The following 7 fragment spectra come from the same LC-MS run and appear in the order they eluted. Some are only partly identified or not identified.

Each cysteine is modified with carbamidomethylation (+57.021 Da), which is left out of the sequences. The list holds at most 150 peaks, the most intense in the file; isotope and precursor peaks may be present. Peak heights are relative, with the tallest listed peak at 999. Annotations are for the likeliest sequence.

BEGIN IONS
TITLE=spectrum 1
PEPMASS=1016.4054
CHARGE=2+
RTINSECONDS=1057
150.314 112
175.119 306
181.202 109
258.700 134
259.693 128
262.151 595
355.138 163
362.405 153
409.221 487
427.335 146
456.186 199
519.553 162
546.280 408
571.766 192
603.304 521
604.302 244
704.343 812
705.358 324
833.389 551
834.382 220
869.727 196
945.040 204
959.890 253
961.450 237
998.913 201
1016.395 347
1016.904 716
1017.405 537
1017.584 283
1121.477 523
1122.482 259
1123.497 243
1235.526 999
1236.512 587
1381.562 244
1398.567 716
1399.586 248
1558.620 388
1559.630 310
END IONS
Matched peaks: y1 +R 175.119, y2 +S 262.151, y3 +F 409.221, y4 +H 546.280, y5 +G 603.304, y6 +T 704.343, y7 +E 833.389, y8 +Q 961.450, y9 +C 1121.477, y10 +N 1235.526, y12 +CY 1558.620, y11-17 1381.562, b6-18 355.138, b7-18 456.186, y5 13C 604.302, y9 13C 1122.482, y12 13C 1559.630
Candidate: GGGGGSTCYNCQETGHFSR - 0.99
Modified residues: only the fixed ones
Formula: C80H118N28O31S2
Calculated monoisotopic mass: 2030.7959 Da
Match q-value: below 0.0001

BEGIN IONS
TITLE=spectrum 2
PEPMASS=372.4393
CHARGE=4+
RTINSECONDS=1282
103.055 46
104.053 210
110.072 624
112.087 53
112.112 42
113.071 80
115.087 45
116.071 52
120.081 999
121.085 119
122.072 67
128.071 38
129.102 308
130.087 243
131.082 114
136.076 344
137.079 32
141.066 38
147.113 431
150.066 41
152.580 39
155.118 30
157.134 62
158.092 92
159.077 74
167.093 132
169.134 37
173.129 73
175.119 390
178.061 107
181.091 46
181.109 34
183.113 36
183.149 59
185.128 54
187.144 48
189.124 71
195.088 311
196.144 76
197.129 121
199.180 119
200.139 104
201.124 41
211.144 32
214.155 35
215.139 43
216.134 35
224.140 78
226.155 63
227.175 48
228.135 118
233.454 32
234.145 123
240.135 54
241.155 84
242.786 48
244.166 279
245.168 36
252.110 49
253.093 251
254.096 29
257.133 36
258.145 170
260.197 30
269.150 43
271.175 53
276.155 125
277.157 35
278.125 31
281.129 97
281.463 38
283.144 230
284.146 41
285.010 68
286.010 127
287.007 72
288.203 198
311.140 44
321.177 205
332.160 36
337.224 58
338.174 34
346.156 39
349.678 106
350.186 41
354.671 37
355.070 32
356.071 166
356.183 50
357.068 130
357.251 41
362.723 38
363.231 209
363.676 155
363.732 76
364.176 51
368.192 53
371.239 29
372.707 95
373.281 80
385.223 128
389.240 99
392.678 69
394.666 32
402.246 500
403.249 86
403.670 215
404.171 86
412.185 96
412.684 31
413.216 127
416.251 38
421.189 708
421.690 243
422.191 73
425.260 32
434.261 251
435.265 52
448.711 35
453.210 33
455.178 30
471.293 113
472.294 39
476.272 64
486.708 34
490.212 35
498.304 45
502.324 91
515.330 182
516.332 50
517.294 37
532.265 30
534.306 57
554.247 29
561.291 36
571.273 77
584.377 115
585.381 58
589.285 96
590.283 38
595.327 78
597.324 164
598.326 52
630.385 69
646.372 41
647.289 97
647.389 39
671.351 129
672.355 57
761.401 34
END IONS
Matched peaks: y1 +R 175.119, y2 +L 288.203, y3 +N 402.246, y4 +I 515.330, y5 +M 646.372, y6 +D 761.401, b2 +GH 195.088, b3 +G 252.110, b5 +HT 490.212, b6 +V 589.285, b7(2+) +H 363.676, b7(3+) 242.786, b8(2+) +D 421.189, b8(3+) 281.129, b9(2+) +M 486.708, y1-17 158.092, y2-17 271.175, y3-17 385.223, y4-17 498.304, b6-18 571.273, b7-18(2+) 354.671, b8-18(2+) 412.185, a2 167.093, a6 561.291, int(TVHD) 453.210, Imm-M 104.053, Imm-H 110.072, Imm-R-17 112.087, b8(3+) 13C 281.463, b7(2+) 13C 364.176, y3 13C 403.249, b8-18(2+) 13C 412.684, b8(2+) 13C 421.690, b8(2+) 13C2 422.191, y4 13C 516.332, b6 13C 590.283
Candidate: GHGHTVHDMINLR - 0.99
Modified residues: none
Formula: C62H99N23O18S
Calculated monoisotopic mass: 1485.7259 Da
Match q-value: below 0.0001

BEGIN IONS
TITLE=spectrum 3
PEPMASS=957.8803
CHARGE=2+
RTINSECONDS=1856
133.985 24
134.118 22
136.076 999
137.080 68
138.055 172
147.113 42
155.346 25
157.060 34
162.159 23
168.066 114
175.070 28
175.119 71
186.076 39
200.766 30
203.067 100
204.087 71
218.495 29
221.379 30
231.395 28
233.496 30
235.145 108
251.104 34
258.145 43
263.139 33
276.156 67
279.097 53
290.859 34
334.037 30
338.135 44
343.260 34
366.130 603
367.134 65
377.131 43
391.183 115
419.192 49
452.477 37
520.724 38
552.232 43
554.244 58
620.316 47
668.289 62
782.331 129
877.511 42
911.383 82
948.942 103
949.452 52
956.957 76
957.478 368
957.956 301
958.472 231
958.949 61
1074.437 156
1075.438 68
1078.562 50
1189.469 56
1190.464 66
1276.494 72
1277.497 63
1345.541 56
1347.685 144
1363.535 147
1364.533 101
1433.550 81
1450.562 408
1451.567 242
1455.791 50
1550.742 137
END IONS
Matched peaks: y1 +K 147.113, y2 +E 276.156, y3 +D 391.183, y4 +Y 554.244, y5 +N 668.289, y6 +N 782.331, y7 +E 911.383, y8 +Y 1074.437, y9 +D 1189.469, y10 +S 1276.494, y11 +S 1363.535, y12 +S 1450.562, b2 +SD 203.067, b3 +Y 366.130, b5 +VS 552.232, y2-18 258.145, y12-17 1433.550, a2 175.070, a3 338.135, int(YV-28) 235.145, int(DY-28) 251.104, int(YV) 263.139, int(DY) 279.097, int(SSSD) 377.131, Imm-Y 136.076, Imm-Y 13C 137.080, b3 13C 367.134, y8 13C 1075.438, y9 13C 1190.464, y10 13C 1277.497, y11 13C 1364.533, y12 13C 1451.567
Candidate: SDYVSSSDYENNYDEK - 0.99
Modified residues: none
Formula: C80H111N19O36
Calculated monoisotopic mass: 1913.7439 Da
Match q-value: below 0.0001

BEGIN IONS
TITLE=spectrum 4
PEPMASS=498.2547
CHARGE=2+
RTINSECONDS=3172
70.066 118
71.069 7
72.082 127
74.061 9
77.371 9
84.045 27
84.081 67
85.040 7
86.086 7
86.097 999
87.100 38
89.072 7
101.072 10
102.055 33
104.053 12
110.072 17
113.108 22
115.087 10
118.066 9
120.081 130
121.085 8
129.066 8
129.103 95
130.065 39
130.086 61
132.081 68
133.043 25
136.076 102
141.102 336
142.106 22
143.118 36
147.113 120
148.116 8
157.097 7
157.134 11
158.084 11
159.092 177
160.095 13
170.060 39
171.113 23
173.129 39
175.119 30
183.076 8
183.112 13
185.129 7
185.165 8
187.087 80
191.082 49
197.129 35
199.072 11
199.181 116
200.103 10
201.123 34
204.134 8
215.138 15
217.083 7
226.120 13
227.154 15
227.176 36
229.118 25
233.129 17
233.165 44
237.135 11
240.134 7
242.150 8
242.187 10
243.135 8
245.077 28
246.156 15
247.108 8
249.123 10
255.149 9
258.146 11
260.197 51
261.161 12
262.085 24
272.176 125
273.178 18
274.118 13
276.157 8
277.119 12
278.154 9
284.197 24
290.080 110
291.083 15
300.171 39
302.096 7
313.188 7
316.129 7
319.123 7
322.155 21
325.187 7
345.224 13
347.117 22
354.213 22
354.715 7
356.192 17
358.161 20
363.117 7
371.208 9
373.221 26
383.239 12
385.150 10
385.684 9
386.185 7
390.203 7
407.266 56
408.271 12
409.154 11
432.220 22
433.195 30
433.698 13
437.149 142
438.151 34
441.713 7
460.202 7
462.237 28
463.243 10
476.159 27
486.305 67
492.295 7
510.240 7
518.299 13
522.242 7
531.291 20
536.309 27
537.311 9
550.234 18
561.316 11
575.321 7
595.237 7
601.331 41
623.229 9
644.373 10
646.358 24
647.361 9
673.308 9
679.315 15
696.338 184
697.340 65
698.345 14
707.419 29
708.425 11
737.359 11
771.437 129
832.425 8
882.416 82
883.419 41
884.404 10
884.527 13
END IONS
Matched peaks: y1 +K 147.113, y2 +L 260.197, y3 +F 407.266, y4 +E 536.309, y5 +C 696.338, y6 +W 882.416, y6(2+) 441.713, b2 +LW 300.171, b3 +C 460.202, y1-18 129.103, y1-17 130.086, y2-18 242.187, y4-18 518.299, y5-17 679.315, y6-17(2+) 433.195, a2 272.176, int(FL-28) 233.165, int(EF-28) 249.123, int(FL) 261.161, int(CE-28) 262.085, int(EF) 277.119, int(CE) 290.080, int(WC-28) 319.123, int(WC) 347.117, int(EFL) 390.203, int(CEF) 437.149, int(WCE) 476.159, int(CEFL) 550.234, int(WCEF) 623.229, Imm-E-18 84.045, Imm-K-17 84.081, Imm-L/I 86.097, Imm-E 102.055, Imm-F 120.081, Imm-C(cam) 133.043, Imm-W 159.092, Imm-L/I 13C 87.100, Imm-F 13C 121.085, y1 13C 148.116, Imm-W 13C 160.095, a2 13C 273.178, int(CE) 13C 291.083, y3 13C 408.271, y6-17(2+) 13C 433.698, int(CEF) 13C 438.151, y4 13C 537.311, y5 13C 697.340, y5 13C2 698.345, y6 13C 883.419
Candidate: LWCEFLK - 0.99
Modified residues: only the fixed ones
Formula: C48H70N10O11S
Calculated monoisotopic mass: 994.4946 Da
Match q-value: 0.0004
Further peaks fit a co-eluting peptide: CMALTTAVLVGEAR (3+, m/z 497.93): y1 175.119, y2 246.156, b3 363.117, y4 432.220, y5 531.291, y6 644.373

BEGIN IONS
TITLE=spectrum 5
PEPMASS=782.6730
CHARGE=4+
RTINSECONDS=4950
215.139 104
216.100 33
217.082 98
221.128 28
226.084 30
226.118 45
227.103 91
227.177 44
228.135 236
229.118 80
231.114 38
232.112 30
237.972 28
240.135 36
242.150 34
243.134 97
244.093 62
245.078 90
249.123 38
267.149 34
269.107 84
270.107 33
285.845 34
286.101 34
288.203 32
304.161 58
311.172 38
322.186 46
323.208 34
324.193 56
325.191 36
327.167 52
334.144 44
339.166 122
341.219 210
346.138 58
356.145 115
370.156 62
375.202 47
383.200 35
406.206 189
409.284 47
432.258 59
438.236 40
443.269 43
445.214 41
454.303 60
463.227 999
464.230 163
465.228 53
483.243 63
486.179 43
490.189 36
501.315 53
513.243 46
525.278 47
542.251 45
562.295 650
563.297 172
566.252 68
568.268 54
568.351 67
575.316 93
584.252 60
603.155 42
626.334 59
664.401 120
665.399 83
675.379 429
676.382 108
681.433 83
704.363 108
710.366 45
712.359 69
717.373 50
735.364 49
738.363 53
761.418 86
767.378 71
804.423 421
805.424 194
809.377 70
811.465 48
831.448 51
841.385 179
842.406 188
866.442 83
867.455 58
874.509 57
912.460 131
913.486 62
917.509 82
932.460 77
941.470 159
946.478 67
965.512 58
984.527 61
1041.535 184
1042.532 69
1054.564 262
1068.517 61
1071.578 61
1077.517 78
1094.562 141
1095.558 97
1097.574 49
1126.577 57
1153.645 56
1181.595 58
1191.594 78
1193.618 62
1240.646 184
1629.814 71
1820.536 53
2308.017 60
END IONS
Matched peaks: y4 406.206, y5 +G 463.227, y6 +V 562.295, y7 +I 675.379, y8 +E 804.423, y9 +I 917.509, y15 1629.814, b2 +QV 228.135, b3 +L 341.219, b4 +I 454.303, b5 +N 568.351, b6 +L 681.433, b10 1071.578, y5-18 445.214, b3-18 323.208, b3-17 324.193, b6-17 664.401, b7-17 811.465, b10-17 1054.564, b12-17 1240.646, b20-17(2+) 1097.574, int(EI-28) 215.139, int(DE-28) 217.082, int(PE) 227.103, int(LI) 227.177, int(ID) 229.118, int(EI) 243.134, int(ADG) 244.093, int(DE) 245.078, int(PEE) 356.145, int(NLF) 375.202, y5 13C 464.230, y6 13C 563.297, b6-17 13C 665.399, y7 13C 676.382, y8 13C 805.424
Candidate: QVLINLFADGVSIKPEEIDEIEIVGGSSR - 0.99
Modified residues: none
Formula: C138H227N35O47
Calculated monoisotopic mass: 3126.6449 Da
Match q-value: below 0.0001
Further peaks fit a co-eluting peptide: GVSEVEVVINDFMK (2+, m/z 783.40): y6 767.378, y7 866.442, y8 965.512, y9 1094.562, y10 1193.618

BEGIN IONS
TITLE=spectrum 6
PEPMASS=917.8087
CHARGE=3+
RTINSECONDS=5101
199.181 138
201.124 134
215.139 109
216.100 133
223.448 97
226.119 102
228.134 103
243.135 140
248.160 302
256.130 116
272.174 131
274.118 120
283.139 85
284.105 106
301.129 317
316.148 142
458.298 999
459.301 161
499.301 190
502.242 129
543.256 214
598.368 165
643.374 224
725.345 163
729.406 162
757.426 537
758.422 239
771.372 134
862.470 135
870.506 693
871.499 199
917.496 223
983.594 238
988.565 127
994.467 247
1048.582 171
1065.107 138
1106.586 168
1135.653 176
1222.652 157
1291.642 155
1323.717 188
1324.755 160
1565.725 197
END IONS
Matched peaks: y2 +TK 248.160, y4 +PL 458.298, y6 +GQ 643.374, y7 +N 757.426, y8 +L 870.506, y9 +L 983.594, b2 +WN 301.129, b4 +LE 543.256, b6 +LD 771.372, b2-17 284.105, b9-18 994.467, b15-17 1565.725, int(LT) 215.139, int(QP) 226.119, int(NL) 228.134, int(LE) 243.135, int(PGT) 256.130, int(SW) 274.118, int(GQP) 283.139, int(EVS) 316.148, y4 13C 459.301
Candidate: WNLELDGPSPGTEVSWLLNGQPLTK - 0.90
Modified residues: none
Formula: C125H191N31O39
Calculated monoisotopic mass: 2750.3915 Da
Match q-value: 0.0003

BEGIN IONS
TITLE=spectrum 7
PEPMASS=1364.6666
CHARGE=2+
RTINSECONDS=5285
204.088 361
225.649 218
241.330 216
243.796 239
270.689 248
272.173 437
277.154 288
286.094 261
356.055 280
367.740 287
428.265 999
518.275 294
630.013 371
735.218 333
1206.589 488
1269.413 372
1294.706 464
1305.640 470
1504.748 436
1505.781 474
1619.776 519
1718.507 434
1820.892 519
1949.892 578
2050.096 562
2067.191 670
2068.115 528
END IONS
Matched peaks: y2 +PR 272.173, y4 +GV 428.265, y14 1504.748, y15 +D 1619.776, b2 +LY 277.154
Candidate: LYEQFVESIDAIDNGISQYDGVPR - 0.60

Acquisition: Proteolysis was carried out with trypsin. Note that fragmentation was by HCD.